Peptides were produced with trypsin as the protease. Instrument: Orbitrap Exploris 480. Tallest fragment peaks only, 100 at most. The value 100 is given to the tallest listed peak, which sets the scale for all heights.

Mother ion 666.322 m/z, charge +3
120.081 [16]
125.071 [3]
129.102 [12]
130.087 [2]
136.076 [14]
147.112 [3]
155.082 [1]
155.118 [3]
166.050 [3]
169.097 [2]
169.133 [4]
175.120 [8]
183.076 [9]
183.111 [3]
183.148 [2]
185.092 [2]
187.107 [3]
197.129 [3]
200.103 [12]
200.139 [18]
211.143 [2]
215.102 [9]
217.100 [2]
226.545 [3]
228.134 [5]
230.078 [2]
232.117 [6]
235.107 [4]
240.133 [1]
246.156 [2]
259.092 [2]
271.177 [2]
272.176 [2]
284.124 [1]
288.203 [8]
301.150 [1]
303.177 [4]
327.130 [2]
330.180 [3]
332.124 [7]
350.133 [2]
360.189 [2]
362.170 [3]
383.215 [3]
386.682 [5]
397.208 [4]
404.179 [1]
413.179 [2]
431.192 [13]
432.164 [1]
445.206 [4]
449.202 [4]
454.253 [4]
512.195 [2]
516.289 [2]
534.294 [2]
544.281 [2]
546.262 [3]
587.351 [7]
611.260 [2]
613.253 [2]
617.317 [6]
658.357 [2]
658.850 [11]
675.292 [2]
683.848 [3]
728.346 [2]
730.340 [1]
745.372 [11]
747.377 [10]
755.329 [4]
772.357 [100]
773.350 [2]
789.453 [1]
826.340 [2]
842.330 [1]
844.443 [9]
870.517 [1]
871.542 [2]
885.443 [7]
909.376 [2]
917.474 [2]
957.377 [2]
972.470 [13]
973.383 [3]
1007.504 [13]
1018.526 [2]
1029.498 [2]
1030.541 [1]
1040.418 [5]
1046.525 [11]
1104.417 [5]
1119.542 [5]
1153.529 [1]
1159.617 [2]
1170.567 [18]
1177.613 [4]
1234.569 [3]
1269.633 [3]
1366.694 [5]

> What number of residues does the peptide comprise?
A total of 17 residues.

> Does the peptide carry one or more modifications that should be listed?
Nope.

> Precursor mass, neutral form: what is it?
The calculation (m/z − 1.00728) × 3 returns 1995.944 Da.

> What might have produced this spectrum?
AQTTDNPVYYVQYAHAR (confident, 99%)

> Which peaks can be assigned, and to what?
y9 at 1170.567 | imm(Y) at 136.076 | y8 at 1007.504 | b2 at 200.103 | y6 at 745.372 | y7 at 844.443 | b2-NH3 at 183.076 | y1 at 175.120 | y5 at 617.317 | y11 at 1366.694 | y4 at 454.253 | b11-H2O at 1234.569 | y11 2+ at 683.848 | y3 at 383.215 | y10 at 1269.633 | y2 at 246.156 | int PVY at 360.189 | int DNP at 327.130 | y6-NH3 at 728.346 | b6-H2O at 613.253 | b3 at 301.150 | b3-NH3 at 284.124

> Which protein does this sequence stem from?
Arginine--tRNA ligase (argS, H9UA12), residues 413 to 429.

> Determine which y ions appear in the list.
y1, y2, y3, y4, y5, y6, y7, y8, y9, y10 and y11.